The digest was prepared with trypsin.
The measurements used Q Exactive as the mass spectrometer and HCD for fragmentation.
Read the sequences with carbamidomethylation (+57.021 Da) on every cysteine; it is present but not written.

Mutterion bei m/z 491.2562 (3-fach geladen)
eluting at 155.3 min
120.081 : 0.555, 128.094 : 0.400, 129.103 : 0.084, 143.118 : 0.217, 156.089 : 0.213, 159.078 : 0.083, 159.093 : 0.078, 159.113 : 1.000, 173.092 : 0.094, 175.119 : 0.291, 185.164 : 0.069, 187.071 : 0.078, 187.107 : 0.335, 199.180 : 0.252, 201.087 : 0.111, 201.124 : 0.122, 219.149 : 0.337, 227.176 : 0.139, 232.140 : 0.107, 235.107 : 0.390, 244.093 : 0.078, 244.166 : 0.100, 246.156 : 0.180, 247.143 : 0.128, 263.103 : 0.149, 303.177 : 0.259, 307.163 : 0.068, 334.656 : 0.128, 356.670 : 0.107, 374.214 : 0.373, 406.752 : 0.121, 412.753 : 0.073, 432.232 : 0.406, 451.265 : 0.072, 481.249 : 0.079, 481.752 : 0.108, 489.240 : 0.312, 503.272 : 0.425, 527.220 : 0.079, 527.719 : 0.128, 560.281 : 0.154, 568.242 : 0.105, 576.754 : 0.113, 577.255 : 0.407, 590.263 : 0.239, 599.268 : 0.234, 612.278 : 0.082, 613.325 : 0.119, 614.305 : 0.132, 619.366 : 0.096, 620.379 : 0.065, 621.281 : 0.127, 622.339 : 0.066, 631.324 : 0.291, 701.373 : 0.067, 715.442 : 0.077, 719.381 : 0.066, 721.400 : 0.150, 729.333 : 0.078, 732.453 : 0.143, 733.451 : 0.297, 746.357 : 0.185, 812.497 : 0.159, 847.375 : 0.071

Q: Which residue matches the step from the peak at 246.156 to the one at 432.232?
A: The difference is 186.076, which corresponds to tryptophan (W), residue mass 186.079.

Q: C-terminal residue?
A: Arginine (R)

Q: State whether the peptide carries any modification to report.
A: No, none.

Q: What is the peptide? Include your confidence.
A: LLAEEGLDQAWAR, probability 99%

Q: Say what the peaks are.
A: [(175.119, "y1+"), (246.156, "y2+"), (432.232, "y3+"), (503.272, "y4+"), (631.324, "y5+"), (746.357, "y6+"), (227.176, "b2+"), (613.325, "b6+"), (614.305, "y5-NH3+"), (729.333, "y6-NH3+"), (199.180, "a2+"), (159.093, "Imm-W")]

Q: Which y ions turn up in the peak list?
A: y1, y2, y3, y4, y5 and y6.

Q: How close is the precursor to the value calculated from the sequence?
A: The calculated value is m/z 491.2562, and the resulting error is +0.1 ppm.

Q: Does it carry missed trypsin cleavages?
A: No site was missed.